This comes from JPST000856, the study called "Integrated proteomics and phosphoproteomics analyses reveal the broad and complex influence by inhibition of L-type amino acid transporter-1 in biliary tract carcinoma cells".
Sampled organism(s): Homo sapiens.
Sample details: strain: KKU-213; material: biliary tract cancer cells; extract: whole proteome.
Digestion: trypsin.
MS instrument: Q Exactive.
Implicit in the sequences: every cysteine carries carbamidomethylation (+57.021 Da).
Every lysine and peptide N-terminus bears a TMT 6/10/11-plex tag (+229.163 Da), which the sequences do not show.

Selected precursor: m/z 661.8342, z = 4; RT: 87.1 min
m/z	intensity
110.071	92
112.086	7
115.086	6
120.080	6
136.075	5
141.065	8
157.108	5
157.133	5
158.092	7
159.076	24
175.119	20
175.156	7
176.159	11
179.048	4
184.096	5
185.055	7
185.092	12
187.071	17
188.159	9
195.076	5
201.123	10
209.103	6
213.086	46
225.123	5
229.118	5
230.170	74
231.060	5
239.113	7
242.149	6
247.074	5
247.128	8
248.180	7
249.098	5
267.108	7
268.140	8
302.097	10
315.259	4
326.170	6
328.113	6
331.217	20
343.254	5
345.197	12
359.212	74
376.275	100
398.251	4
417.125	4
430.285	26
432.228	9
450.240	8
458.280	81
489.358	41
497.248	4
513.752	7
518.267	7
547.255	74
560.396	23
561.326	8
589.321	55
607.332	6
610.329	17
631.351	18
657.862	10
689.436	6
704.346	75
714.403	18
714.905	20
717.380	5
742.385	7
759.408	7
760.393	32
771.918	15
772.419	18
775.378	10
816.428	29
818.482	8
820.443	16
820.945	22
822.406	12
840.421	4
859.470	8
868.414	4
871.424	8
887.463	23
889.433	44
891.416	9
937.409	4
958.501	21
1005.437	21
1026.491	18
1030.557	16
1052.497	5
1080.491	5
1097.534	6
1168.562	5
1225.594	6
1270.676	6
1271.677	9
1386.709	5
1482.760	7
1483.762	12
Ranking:
#1 EVMN[+0.9840]ADDPDLQRPDEEAIK 0.99
Molecular formula: C106[13C]8H184N26[15N]2O41S
Calculated monoisotopic mass: 2643.3104 Da
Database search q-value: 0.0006
Protein match: SNW domain-containing protein 1 (SNW1, Q13573)
Taxon: Homo sapiens
Residues the ladder does not order: Q11-R12, P13-D14
Assigned peaks: 376.275 (y(1)), 489.358 (y(2)), 560.396 (y(3)), 689.436 (y(4)), 818.482 (y(5)), 1030.557 (y(7)), 657.862 (y(9)^2), 714.403 (y(10)^2), 771.918 (y(11)^2), 820.443 (y(12)^2), 359.212 (b(1)), 458.280 (b(2)), 589.321 (b(3)), 704.346 (b(4)), 775.378 (b(5)), 1005.437 (b(7)), 331.217 (a(1)), 430.285 (a(2)), 561.326 (a(3)), 302.097 (internal N[+0.9840]AD), 326.170 (internal PDL), 328.113 (internal DDP), 398.251 (internal LQR), 417.125 (internal N[+0.9840]ADD), 497.248 (internal QRPD), 610.329 (internal PDLQR), 112.086 (imm. R-NH3), 230.170 (intact tag), 714.905 (y(10)^2 M+1), 772.419 (y(11)^2 M+1), 820.945 (y(12)^2 M+1)